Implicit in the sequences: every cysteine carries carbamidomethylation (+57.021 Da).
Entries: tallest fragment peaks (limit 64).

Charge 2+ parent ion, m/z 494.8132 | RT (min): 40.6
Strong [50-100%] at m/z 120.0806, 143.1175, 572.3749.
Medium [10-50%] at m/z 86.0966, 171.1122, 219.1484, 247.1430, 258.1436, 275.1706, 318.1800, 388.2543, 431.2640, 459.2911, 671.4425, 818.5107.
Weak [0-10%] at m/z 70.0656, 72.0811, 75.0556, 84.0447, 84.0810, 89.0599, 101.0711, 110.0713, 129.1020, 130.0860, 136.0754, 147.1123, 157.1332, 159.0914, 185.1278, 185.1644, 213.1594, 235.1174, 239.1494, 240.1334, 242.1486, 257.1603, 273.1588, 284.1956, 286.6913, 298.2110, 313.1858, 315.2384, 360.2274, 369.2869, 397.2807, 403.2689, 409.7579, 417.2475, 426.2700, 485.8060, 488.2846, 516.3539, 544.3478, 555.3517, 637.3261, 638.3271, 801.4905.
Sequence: GIFVIAIQK
Confidence in the match: secure
Close rivals: none
Mods: none; Molecular formula: C48H81N11O11; Calculated mass: 987.6117 Da; Matched intensity: 93%; Bonds covered: 7 of 8; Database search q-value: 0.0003; Observed mass: 987.612 Da
Fragment annotation: 72.0811 is immonium V; 84.0447 is immonium Q-NH3; 84.0810 is immonium K-NH3; 86.0966 is immonium L/I; 101.0711 is immonium Q; 120.0806 is immonium F; 129.1020 is y1-H2O; 130.0860 is y1-NH3; 143.1175 is a2; 147.1123 is y1; 157.1332 is internal-IA-CO; 171.1122 is b2; 185.1278 is internal-IA; 185.1644 is internal-VI-CO; 213.1594 is internal-VI; 219.1484 is internal-FV-CO; 242.1486 is internal-IQ; 247.1430 is internal-FV; 257.1603 is y2-H2O; 258.1436 is y2-NH3; 275.1706 is y2; 284.1956 is internal-VIA; 286.6913 is y5²⁺; 298.2110 is internal-IAI; 313.1858 is internal-AIQ; 318.1800 is b3; 360.2274 is internal-IFV; 388.2543 is y3; 397.2807 is internal-VIAI; 409.7579 is y7²⁺; 417.2475 is b4; 426.2700 is internal-IAIQ; 431.2640 is internal-FVIA; 459.2911 is y4; 485.8060 is precursor-H2O²⁺; 555.3517 is y5-NH3; 572.3749 is y5; 671.4425 is y6; 801.4905 is y7-NH3; 818.5107 is y7

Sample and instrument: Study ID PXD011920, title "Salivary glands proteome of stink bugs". Experimental condition: material: salivary glands (mature females); extract: soluble protein, trypsin digest. The proteins underwent trypsin digestion. Run on Q Exactive Plus.